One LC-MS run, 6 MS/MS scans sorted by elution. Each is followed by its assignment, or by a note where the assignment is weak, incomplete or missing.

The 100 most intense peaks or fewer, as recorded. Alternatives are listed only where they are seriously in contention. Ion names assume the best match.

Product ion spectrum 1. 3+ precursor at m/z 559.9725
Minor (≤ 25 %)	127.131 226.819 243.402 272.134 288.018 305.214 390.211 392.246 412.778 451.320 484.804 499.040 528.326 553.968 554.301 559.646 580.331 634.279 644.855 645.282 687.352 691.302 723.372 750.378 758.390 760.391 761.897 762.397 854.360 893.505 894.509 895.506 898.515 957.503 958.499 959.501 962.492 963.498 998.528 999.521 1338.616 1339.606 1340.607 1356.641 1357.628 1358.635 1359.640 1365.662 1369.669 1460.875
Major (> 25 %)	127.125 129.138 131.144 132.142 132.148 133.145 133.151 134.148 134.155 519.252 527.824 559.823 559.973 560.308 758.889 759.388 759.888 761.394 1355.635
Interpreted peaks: reporter = 127.125, reporter = 127.131, reporter = 129.138, reporter = 131.144, reporter = 132.142, reporter = 132.148, reporter = 133.145, reporter = 133.151, reporter = 134.148, reporter = 134.155, y2-NH3 = 272.134, tag ion = 305.214, y3 = 390.211, b1 = 392.246, b2^2 = 412.778, y4 = 519.252, precursor-H2O^3 = 553.968, precursor-H2O^3 isotope = 554.301, precursor^3 = 559.973, precursor^3 isotope = 560.308, b5^2 = 580.331, y5 = 634.279, b6^2 = 644.855, y6 = 691.302, y7 = 854.360
Best candidate: [+304.2071]-SK[+304.2071]YGDETNR
Match probability: 99%
Runners-up: none found

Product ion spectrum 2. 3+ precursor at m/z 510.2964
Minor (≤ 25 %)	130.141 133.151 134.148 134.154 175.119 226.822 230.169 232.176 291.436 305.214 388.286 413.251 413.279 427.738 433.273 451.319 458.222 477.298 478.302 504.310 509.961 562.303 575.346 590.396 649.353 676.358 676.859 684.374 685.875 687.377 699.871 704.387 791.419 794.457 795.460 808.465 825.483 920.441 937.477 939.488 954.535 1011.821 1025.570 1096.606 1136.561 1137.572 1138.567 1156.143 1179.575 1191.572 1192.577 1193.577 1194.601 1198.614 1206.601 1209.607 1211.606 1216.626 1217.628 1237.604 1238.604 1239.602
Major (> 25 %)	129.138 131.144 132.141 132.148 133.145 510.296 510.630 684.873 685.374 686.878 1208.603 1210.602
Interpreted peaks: reporter = 129.138, reporter = 130.141, reporter = 131.144, reporter = 132.141, reporter = 132.148, reporter = 133.145, reporter = 133.151, reporter = 134.148, reporter = 134.154, y1 = 175.119, tag ion = 305.214, y4^2 = 413.251, b1 = 433.273, b2 = 504.310, precursor^3 = 510.296, precursor^3 isotope = 510.630, b3 = 575.346, y2-NH3 = 590.396, b4 = 704.387, b5 = 791.419, y4-NH3 = 808.465, y5 = 954.535, y6 = 1025.570, y7 = 1096.606
Best candidate: [+304.2071]-QAAESMK[+304.2071]R
Match probability: 90%
Runners-up: none found

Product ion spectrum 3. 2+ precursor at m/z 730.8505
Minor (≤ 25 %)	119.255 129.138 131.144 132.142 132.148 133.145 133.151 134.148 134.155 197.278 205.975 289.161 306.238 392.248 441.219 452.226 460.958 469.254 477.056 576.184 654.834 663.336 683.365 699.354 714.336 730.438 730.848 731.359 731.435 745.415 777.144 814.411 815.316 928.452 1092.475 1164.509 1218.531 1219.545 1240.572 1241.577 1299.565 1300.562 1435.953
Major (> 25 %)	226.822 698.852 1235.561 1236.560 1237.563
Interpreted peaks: reporter = 129.138, reporter = 131.144, reporter = 132.142, reporter = 132.148, reporter = 133.145, reporter = 133.151, reporter = 134.148, reporter = 134.155, y2 = 289.161, b1 = 392.248, y4-CH4SO = 469.254, b3 = 683.365, precursor-CH4SO^2 = 698.852, precursor-CH4SO^2 isotope = 699.354, y6-CH4SO = 714.336, precursor^2 = 730.848, b4 = 814.411, b5 = 928.452
Best candidate: [+304.2071]-SYQMNPM[+15.9949]NR
Match probability: 90%
Runners-up: none found

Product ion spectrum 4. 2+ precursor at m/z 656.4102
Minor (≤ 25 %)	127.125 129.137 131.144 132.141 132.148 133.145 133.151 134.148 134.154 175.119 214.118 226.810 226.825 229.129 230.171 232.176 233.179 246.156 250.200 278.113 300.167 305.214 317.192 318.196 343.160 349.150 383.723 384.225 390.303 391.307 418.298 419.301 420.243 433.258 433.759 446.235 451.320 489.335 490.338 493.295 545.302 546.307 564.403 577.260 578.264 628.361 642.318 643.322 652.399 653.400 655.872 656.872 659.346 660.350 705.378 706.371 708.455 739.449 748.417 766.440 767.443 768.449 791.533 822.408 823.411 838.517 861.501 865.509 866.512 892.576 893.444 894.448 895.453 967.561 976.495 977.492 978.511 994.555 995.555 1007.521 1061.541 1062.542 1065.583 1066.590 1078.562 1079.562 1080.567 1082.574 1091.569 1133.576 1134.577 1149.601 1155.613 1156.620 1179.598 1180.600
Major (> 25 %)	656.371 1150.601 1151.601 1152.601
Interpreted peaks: reporter = 127.125, reporter = 129.137, reporter = 131.144, reporter = 132.141, reporter = 132.148, reporter = 133.145, reporter = 133.151, reporter = 134.148, reporter = 134.154, tag ion = 305.214, b1 = 420.243, y1 = 451.320, y2 = 564.403, b5 = 748.417, b6 = 861.501, y6 = 892.576
Best candidate: [+304.2071]-DISAGLK[+304.2071]
Match probability: 25%
Runners-up: [+304.2071]-DTAGVLK[+304.2071] - 25%; [+304.2071]-DTGIGIK[+304.2071] - 5%
More than one sequence is compatible with the scan.
Likely also present: [+304.2071]-IAYNVEAAR [z=2] - y1 = 175.119, y2 = 246.156, y3 = 317.192, y4 = 446.235, b2 = 489.335, y5 = 545.302, b3 = 652.399, y6 = 659.346, b4 = 766.440, y7 = 822.408, b5 = 865.509, y8 = 893.444, b6 = 994.555

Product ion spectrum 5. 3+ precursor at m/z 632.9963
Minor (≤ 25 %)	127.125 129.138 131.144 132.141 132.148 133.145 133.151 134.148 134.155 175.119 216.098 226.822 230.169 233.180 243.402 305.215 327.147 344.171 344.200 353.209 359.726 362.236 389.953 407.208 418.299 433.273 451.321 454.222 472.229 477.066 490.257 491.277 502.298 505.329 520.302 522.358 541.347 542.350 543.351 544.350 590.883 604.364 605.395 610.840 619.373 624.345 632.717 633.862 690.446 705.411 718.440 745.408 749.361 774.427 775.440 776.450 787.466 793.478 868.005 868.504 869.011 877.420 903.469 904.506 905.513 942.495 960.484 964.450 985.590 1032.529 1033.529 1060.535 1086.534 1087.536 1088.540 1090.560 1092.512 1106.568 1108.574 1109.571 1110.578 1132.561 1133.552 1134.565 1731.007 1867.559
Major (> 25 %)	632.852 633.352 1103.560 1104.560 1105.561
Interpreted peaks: reporter = 127.125, reporter = 129.138, reporter = 131.144, reporter = 132.141, reporter = 132.148, reporter = 133.145, reporter = 133.151, reporter = 134.148, reporter = 134.155, y1 = 175.119, tag ion = 305.215, y3 = 407.208, b1 = 418.299, b2 = 505.329, b3 = 619.373, a4 = 690.446, b4 = 718.440, y6 = 749.361, b5-H2O = 787.466, y7 = 877.420, y8 = 964.450, y9 = 1092.512
Best candidate: [+304.2071]-LSNVSQSQNDLMTR
Match probability: 90%
Runners-up: none found
Likely also present: [+304.2071]-GELTAQWR [z=2] - b2 = 491.277, b3 = 604.364, b4 = 705.411, y6 = 774.427, b5 = 776.450, y7 = 903.469, b6 = 904.506

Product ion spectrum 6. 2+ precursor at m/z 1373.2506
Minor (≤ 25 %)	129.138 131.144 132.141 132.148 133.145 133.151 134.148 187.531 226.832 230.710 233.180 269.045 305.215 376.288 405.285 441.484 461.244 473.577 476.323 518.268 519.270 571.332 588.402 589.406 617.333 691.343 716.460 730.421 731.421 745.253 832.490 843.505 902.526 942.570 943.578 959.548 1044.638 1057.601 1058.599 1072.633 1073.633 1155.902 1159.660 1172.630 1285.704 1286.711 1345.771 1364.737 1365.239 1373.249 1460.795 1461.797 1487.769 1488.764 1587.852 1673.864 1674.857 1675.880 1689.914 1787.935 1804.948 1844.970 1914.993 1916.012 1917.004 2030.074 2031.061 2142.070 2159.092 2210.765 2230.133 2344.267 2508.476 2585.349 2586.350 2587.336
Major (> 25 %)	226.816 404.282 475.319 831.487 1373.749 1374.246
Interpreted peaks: reporter = 129.138, reporter = 131.144, reporter = 132.141, reporter = 132.148, reporter = 133.145, reporter = 133.151, reporter = 134.148, tag ion = 305.215, a1 = 376.288, b1 = 404.282, b1 isotope = 405.285, y4 = 461.244, b2 = 475.319, b2 isotope = 476.323, y5 = 518.268, y5 isotope = 519.270, b3 = 588.402, b3 isotope = 589.406, y6 = 617.333, b4 = 716.460, y7 = 730.421, y7 isotope = 731.421, b5 = 831.487, b5 isotope = 832.490, y8 = 843.505, b6 = 902.526, y9 = 942.570, y9 isotope = 943.578, b7 = 959.548, a8 = 1044.638, y10 = 1057.601, y10 isotope = 1058.599, b8 = 1072.633, b8 isotope = 1073.633, b9 = 1159.660, y11 = 1172.630, y12 = 1285.704, y12 isotope = 1286.711, b11 = 1345.771, precursor-NH3^2 = 1364.737, precursor-NH3^2 isotope = 1365.239, precursor^2 = 1373.249, b12 = 1460.795, b12 isotope = 1461.797, y14 = 1487.769, y14 isotope = 1488.764, y16 = 1673.864, y16 isotope = 1674.857, y19 = 1914.993, y19 isotope = 1916.012, y19 2nd isotope = 1917.004
Best candidate: [+304.2071]-VALQDAGLSVSDIDDVILVGGQTR
Match probability: 99%
Runners-up: none found

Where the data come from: The protease here was trypsin. Spectra were acquired on Orbitrap Fusion Lumos.